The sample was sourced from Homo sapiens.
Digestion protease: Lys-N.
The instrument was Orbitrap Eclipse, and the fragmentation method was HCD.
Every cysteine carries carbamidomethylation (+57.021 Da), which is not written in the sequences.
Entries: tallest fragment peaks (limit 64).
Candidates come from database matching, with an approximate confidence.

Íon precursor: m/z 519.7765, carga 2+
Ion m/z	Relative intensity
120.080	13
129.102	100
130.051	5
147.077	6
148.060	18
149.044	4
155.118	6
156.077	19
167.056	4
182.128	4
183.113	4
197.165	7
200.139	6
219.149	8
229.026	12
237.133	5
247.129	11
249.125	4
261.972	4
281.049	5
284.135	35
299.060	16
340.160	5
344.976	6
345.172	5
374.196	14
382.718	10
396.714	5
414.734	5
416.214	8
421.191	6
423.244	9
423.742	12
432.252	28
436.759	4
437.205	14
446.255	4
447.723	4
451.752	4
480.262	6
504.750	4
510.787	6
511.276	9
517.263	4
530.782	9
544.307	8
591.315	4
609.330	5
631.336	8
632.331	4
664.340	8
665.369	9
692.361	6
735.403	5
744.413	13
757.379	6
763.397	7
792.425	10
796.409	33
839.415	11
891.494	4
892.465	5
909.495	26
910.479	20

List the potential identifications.
KATDKTFVE 99%

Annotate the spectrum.
  120.080 imm F
  130.051 y1-H2O
  148.060 y1
  182.128 b2-H2O
  183.113 b2-NH3
  200.139 b2
  247.129 y2
  396.714 b7++
  416.214 b4
  446.255 b8++
  544.307 b5
  792.425 b7
  839.415 y7
  891.494 b8